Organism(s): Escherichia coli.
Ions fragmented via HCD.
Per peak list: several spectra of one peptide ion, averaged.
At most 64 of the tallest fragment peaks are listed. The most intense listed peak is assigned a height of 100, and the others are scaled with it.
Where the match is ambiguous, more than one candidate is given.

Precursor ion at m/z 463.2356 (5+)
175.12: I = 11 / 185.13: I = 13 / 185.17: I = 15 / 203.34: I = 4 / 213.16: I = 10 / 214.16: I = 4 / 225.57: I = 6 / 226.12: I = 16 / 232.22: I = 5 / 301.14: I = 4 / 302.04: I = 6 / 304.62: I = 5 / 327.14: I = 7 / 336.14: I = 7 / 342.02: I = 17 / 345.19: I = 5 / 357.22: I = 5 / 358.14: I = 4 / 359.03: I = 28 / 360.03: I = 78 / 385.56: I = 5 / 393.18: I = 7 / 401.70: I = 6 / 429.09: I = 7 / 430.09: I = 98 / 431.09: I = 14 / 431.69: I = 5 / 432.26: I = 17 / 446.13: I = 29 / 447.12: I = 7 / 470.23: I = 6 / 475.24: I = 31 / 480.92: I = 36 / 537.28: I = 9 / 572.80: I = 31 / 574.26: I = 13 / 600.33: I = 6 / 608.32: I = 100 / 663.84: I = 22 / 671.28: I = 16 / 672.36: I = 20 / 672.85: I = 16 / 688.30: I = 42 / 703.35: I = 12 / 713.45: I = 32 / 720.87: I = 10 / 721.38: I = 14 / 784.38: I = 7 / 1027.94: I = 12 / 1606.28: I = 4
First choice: ALSTRNDNPQAASRPWDKER (confidence 90%)
Modified residues: none | Chemical formula: C96H154N34O33 | Intensity explained: 28% | Source protein: 3-oxoacyl-[acyl-carrier-protein] synthase 2 (fabF, P0AAI5)
Peak assignments: [(175.12, "y1 +R"), (432.26, "y3 +KE"), (537.28, "y8^2"), (572.80, "y9^2 +A"), (608.32, "y10^2 +A"), (720.87, "y12^2 +PQ"), (480.92, "y12^3"), (185.13, "b2 +AL"), (345.19, "internal STR"), (721.38, "y12^2 M+1")]